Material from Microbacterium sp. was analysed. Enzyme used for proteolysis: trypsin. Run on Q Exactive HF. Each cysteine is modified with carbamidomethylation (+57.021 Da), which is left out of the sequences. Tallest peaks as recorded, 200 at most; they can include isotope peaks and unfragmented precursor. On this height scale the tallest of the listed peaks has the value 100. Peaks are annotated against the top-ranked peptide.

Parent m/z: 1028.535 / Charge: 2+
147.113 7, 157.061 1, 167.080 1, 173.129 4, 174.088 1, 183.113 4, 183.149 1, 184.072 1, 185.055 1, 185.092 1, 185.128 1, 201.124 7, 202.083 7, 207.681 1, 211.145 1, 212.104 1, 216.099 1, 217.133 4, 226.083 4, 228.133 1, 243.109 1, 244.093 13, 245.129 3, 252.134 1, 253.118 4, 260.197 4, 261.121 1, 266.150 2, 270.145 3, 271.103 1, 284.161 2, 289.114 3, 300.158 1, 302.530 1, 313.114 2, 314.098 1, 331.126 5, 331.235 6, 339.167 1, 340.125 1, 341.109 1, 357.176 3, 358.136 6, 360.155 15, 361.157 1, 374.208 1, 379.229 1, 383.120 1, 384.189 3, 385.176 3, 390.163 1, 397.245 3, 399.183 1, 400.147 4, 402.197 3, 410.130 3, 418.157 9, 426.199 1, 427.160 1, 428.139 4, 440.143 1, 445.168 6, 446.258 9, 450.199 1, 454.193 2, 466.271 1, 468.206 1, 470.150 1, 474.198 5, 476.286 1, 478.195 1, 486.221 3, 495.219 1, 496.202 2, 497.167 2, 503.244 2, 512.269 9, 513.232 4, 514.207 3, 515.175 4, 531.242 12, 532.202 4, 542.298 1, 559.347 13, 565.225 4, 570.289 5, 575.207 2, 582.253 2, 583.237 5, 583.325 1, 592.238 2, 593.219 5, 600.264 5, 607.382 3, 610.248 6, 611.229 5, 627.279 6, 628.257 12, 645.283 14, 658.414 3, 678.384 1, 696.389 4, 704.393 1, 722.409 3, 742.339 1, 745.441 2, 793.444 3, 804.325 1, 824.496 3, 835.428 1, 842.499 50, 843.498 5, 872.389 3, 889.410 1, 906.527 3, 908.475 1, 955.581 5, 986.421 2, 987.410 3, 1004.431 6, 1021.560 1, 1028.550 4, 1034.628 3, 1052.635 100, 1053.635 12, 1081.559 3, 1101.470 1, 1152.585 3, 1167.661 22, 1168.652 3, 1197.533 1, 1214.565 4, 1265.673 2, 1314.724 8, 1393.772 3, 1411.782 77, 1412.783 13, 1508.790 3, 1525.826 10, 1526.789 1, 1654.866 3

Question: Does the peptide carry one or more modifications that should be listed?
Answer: No reportable modification.

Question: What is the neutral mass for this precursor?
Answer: 2055.055 Da, which is the difference m/z − 1.00728 multiplied by 2.

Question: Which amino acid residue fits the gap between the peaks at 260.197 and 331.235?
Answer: Here the gap is 71.038, a match for alanine (A) with its residue mass of 71.037.

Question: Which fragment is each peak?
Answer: 147.11 -> y1, 167.08 -> PS-18 internal, 173.13 -> a2, 174.09 -> SN-28 internal, 183.11 -> b2-18, 183.15 -> PL-28 internal, 184.07 -> SN-18 internal, 185.09 -> PS internal, 185.13 -> AL internal, 201.12 -> b2, 202.08 -> SN internal, 211.15 -> PL internal, 212.10 -> NP internal, 216.10 -> NE-28 internal, 217.13 -> PF-28 internal, 226.08 -> NE-18 internal, 244.09 -> NE internal, 245.13 -> PF internal, 260.20 -> y2, 266.15 -> PSV-18 internal, 270.15 -> b3-18, 271.10 -> SSN-18 internal, 284.16 -> PSV internal, 289.11 -> SSN internal, 300.16 -> LDA internal, 313.11 -> SNE-18 internal, 331.13 -> SNE internal, 331.24 -> y3, 340.13 -> NEN-18 internal, 358.14 -> NEN internal, 360.16 -> PFD internal, 361.16 -> PFD internal isotope, 384.19 -> b4-18, 385.18 -> b4-17, 397.25 -> LPSV internal, 402.20 -> b4, 418.16 -> SSNE internal, 445.17 -> SNEN internal, 446.26 -> y4, 474.20 -> NPFD internal, 503.24 -> a5, 512.27 -> PSVLD internal, 513.23 -> b5-18, 531.24 -> b5, 559.35 -> y5, 570.29 -> PFDPL internal, 607.38 -> PLPSVL internal, 627.28 -> b6-18, 628.26 -> b6-17, 645.28 -> b6, 658.41 -> y6, 742.34 -> b7, 745.44 -> y7, 842.50 -> y8, 843.50 -> y8 isotope, 889.41 -> b8, 955.58 -> y9, 986.42 -> b9-18, 987.41 -> b9-17, 1004.43 -> b9, 1034.63 -> y10-18, 1052.64 -> y10, 1053.64 -> y10 isotope, 1167.66 -> y11, 1197.53 -> b11-17, 1214.57 -> b11, 1314.72 -> y12, 1393.77 -> y13-18, 1411.78 -> y13, 1412.78 -> y13 isotope, 1508.79 -> y14-17, 1525.83 -> y14, 1654.87 -> y15

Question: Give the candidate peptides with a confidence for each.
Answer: {"LSSNENPFDPLPSVLDALK": "99%"}

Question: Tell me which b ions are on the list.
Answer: b2, b4, b5, b6, b7, b8, b9 and b11.

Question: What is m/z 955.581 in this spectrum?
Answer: Peak m/z 955.581 -> y9: the last 9 residues (LPSVLDALK), charge 1+.

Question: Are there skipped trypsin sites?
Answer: No, none.

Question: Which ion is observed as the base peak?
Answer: m/z 1052.635 is due to y10, that is, the last 10 residues (PLPSVLDALK), charge 1+.